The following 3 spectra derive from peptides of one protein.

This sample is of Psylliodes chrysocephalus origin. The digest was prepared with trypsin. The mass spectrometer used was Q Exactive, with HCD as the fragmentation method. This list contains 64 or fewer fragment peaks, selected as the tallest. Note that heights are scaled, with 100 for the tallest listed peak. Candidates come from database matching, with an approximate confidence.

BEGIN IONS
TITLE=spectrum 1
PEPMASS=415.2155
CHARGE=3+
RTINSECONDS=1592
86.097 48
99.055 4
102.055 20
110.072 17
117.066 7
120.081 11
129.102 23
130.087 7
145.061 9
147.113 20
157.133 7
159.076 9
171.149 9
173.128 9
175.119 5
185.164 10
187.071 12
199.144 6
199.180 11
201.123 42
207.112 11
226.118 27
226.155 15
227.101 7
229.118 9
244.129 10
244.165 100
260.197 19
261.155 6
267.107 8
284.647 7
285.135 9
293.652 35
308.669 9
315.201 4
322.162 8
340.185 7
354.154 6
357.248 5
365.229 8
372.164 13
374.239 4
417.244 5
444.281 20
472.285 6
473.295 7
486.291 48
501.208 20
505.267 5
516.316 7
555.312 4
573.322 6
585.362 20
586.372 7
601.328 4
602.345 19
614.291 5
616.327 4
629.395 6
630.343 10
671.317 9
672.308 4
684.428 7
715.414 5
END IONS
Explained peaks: [(147.113, "y1"), (244.165, "y2"), (357.248, "y3"), (444.281, "y4"), (573.322, "y5"), (630.343, "y6"), (505.267, "y9 2+"), (372.164, "b3"), (501.208, "b4"), (614.291, "b5"), (671.317, "b6"), (129.102, "y1-H2O"), (130.087, "y1-NH3"), (226.155, "y2-H2O"), (555.312, "y5-H2O"), (354.154, "b3-H2O"), (207.112, "a2"), (86.097, "L/I immonium"), (102.055, "E immonium"), (110.072, "H immonium"), (120.081, "F immonium")]
Interpretation: SFHELGESLPK - firm

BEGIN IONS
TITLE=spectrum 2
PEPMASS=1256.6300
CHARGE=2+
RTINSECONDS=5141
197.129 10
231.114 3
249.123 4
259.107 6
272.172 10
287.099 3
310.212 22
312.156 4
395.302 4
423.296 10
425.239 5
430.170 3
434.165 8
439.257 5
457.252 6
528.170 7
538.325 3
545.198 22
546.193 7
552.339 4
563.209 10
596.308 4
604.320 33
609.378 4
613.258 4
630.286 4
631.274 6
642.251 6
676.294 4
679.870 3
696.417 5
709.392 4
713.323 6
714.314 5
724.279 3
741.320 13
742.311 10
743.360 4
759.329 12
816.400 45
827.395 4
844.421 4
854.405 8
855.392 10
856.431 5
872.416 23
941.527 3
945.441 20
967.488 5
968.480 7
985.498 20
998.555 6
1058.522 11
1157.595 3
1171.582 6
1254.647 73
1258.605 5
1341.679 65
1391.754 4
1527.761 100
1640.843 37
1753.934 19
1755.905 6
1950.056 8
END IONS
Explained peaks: [(272.172, "y2"), (457.252, "y4"), (604.320, "y5"), (816.400, "y7"), (945.441, "y8"), (1058.522, "y9"), (1157.595, "y10"), (1254.647, "y11"), (1341.679, "y12"), (1527.761, "y13"), (1640.843, "y14"), (1753.934, "y15"), (1950.056, "y17"), (563.209, "b5"), (759.329, "b7"), (872.416, "b8"), (985.498, "b9"), (1171.582, "b10"), (1258.605, "b11"), (259.107, "b2-H2O"), (430.170, "b4-H2O"), (545.198, "b5-H2O"), (642.251, "b6-H2O"), (741.320, "b7-H2O"), (742.311, "b7-NH3"), (854.405, "b8-H2O"), (855.392, "b8-NH3"), (967.488, "b9-H2O"), (968.480, "b9-NH3"), (249.123, "a2"), (844.421, "a8"), (197.129, "PV internal"), (287.099, "GND internal"), (310.212, "PVL internal"), (312.156, "DPV internal"), (423.296, "PVLI internal"), (425.239, "DPVL internal"), (434.165, "FGND internal"), (439.257, "PVIE internal"), (609.378, "PVLIW internal")]
Interpretation: EFGNDPVLIWSPVIEPDFGQPR - firm

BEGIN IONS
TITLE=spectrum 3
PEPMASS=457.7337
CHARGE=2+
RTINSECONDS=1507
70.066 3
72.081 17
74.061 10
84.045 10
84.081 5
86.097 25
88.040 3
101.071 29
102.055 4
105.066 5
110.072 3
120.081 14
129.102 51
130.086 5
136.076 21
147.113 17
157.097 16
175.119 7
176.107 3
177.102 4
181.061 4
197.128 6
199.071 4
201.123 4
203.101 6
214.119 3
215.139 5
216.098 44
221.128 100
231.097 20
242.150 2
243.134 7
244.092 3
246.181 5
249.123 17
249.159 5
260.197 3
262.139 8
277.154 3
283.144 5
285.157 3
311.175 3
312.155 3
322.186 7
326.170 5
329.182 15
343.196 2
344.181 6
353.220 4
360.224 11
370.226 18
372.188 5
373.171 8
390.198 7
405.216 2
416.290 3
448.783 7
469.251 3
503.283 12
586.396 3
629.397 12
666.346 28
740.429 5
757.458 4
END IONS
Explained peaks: [(147.113, "y1"), (262.139, "y2"), (390.198, "y3"), (503.283, "y4"), (666.346, "y5"), (249.123, "b2"), (129.102, "y1-H2O"), (130.086, "y1-NH3"), (372.188, "y3-H2O"), (373.171, "y3-NH3"), (74.061, "a1"), (221.128, "a2"), (216.098, "QD-CO internal"), (242.150, "LQ internal"), (244.092, "QD internal"), (249.159, "YL-CO internal"), (277.154, "YL internal"), (405.216, "YLQ internal"), (84.045, "Q-NH3 immonium"), (84.081, "K-NH3 immonium"), (86.097, "L/I immonium"), (88.040, "D immonium"), (101.071, "Q immonium"), (120.081, "F immonium"), (136.076, "Y immonium")]
Interpretation: TFYLQDK - firm
Probable second peptide in the scan: GVQGLVNVK (2+, m/z 457.28): b2 157.097, y2 246.181, b3 285.157, y3 360.224, y6 629.397, y7 757.458

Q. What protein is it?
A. Carboxylic ester hydrolase (PSYICH_LOCUS3171, A0A9P0CPX3).

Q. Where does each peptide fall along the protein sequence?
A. SFHELGESLPK (277-287), EFGNDPVLIWSPVIEPDFGQPR (290-311), TFYLQDK (387-393).

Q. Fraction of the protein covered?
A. 40 out of 564 residues (7%).